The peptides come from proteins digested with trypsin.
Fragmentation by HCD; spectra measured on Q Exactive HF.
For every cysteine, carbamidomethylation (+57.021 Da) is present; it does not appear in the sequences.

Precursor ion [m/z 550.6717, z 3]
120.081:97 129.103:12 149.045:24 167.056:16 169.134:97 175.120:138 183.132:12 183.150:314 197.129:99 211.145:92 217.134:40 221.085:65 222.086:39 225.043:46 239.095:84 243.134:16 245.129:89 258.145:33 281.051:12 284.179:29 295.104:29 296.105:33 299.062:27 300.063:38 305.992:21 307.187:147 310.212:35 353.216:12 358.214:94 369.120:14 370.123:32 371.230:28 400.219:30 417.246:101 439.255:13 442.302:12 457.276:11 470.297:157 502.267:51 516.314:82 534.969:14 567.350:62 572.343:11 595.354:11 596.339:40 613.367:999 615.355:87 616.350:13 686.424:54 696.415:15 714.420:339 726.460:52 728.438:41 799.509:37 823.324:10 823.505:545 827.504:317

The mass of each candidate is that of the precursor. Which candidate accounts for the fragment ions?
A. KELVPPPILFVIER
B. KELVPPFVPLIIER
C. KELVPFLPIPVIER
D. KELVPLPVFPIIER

(C)

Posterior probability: 99%
Fragment annotation: y1 = 175.120, y3 = 417.246, y4 = 516.314, y5 = 613.367, y5++ = 307.187, y7 = 823.505, b2 = 258.145, b3 = 371.230, b4 = 470.297, b5 = 567.350, b5++ = 284.179, b6 = 714.420, b7 = 827.504, y3-NH3 = 400.219, y5-H2O = 595.354, y5-NH3 = 596.339, b3-H2O = 353.216, b6-H2O = 696.415, a4 = 442.302, a6 = 686.424, a7 = 799.509, int. VP-CO = 169.134, int. LP-CO = 183.150, int. VP = 197.129, int. LP = 211.145, int. PF-CO = 217.134, int. EL = 243.134, int. PF = 245.129, int. LVP = 310.212, int. PFL = 358.214, int. ELVP = 439.255, immonium F = 120.081